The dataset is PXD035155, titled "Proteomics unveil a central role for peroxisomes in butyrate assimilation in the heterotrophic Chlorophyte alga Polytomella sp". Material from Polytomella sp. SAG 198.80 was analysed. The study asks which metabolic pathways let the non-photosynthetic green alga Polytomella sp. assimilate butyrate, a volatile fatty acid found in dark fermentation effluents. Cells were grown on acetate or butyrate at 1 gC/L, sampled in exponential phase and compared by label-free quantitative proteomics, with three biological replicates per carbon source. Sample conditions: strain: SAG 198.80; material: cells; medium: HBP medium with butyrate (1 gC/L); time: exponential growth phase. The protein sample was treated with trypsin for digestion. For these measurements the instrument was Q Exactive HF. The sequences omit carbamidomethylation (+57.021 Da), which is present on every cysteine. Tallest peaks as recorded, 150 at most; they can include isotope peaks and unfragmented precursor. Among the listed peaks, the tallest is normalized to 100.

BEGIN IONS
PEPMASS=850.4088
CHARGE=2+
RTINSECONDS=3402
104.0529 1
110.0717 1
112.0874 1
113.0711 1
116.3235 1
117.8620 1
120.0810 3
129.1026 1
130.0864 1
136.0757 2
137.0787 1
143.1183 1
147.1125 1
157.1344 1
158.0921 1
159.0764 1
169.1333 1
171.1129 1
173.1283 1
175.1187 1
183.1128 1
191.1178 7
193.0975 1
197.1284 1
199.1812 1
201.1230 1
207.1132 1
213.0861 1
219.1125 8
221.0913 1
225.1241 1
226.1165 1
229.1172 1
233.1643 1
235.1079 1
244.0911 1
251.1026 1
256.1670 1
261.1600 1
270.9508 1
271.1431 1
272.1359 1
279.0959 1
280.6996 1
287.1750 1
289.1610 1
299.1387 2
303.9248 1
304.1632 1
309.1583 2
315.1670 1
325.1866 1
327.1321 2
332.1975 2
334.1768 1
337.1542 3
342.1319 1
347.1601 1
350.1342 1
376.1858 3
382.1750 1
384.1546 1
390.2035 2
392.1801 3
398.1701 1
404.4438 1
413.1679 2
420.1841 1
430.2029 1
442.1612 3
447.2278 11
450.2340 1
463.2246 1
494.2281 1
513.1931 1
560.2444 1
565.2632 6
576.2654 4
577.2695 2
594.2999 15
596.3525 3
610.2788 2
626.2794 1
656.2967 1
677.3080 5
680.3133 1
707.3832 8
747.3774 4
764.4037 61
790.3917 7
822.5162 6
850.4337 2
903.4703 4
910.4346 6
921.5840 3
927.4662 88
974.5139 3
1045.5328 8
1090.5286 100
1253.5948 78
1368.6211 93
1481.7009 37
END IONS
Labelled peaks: immonium R-NH3 (112.0874), immonium F (120.0810), immonium Y (136.0757), immonium Y M+1 (137.0787), int. GL-CO (143.1183), y1-NH3 (158.0921), int. GT (159.0764), int. GL (171.1129), y1 (175.1187), a2 (191.1178), int. YG-CO (193.0975), int. LD-CO (201.1230), b2 (219.1125), int. YG (221.0913), int. LD (229.1172), int. FL-CO (233.1643), int. DY-CO (251.1026), int. FL (261.1600), y2-NH3 (272.1359), int. DY (279.0959), y2 (289.1610), int. YY-CO (299.1387), int. YY (327.1321), b3 (332.1975), int. YGL (334.1768), int. FLD (376.1858), int. YYG (384.1546), int. LDY (392.1801), int. FGTN (420.1841), y4-NH3 (430.2029), int. DYY (442.1612), b4 (447.2278), y5 (594.2999), b5 (610.2788), y6 (707.3832), y7-NH3 (747.3774), y7 (764.4037), y8-NH3 (910.4346), y8 (927.4662), y9 (1090.5286), b10 (1253.5948), y11 (1368.6211), y12 (1481.7009)
Top candidate: AFLDYYYGLFGTNR (prob. 0.99)
PTMs: none | Mass error: -0.7 ppm | Matched intensity: 87% | Backbone bonds with an ion: 11 of 13 | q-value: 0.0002 | Protein match: NTF2-related export protein (PPAR00522_LOCUS16793, A0A7S0V9N3) | Location: 19-32 | Residues whose order the peaks leave open: A1-F2, G11-T12